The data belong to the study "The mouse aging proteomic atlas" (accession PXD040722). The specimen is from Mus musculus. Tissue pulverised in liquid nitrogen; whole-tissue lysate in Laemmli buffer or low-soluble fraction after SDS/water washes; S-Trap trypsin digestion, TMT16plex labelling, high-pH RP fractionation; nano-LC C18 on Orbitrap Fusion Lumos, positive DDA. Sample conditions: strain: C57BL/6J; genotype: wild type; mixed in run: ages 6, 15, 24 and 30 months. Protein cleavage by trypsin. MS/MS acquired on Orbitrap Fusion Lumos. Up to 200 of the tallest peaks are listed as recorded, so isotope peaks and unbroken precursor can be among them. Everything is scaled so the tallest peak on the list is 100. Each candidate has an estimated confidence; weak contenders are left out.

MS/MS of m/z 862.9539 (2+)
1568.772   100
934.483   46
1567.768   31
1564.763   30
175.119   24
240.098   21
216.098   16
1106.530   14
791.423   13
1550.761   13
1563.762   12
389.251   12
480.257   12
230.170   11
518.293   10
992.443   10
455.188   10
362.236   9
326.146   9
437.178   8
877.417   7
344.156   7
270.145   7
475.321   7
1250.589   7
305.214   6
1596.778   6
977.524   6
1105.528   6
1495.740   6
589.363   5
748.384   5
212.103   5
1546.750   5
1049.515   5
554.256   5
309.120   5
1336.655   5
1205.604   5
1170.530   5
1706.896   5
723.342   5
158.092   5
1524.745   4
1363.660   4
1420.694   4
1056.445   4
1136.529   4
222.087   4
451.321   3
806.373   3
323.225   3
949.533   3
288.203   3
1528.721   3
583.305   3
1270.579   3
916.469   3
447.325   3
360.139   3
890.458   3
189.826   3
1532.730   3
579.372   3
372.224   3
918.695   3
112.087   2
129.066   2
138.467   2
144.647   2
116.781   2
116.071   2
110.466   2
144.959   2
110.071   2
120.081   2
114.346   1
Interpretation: [TMTpro]-GLNSDSVTEETLR
Chance of being right: 0.99
Lower-ranked matches: none in contention
Chemical formula: C65[13C]7H122N18[15N]2O28; Calculated mass: 1723.8913 Da; Explained intensity: 30%; Bonds covered: 10 of 12; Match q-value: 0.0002; Taxon: Mus musculus; Precursor neutral mass: 1723.893 Da
Fragment ions:
* 112.087 = immonium R-NH3
* 158.092 = y1-NH3
* 175.119 = y1
* 288.203 = y2
* 305.214 = tag ion
* 360.139 = int(TEE)
* 362.236 = b1
* 372.224 = y3-NH3
* 389.251 = y3
* 447.325 = a2
* 475.321 = b2
* 518.293 = y4
* 589.363 = b3
* 748.384 = y6
* 791.423 = b5
* 916.469 = y8-H2O
* 934.483 = y8
* 949.533 = a7
* 977.524 = b7
* 1049.515 = y9
* 1250.589 = y11
* 1336.655 = b10
* 1363.660 = y12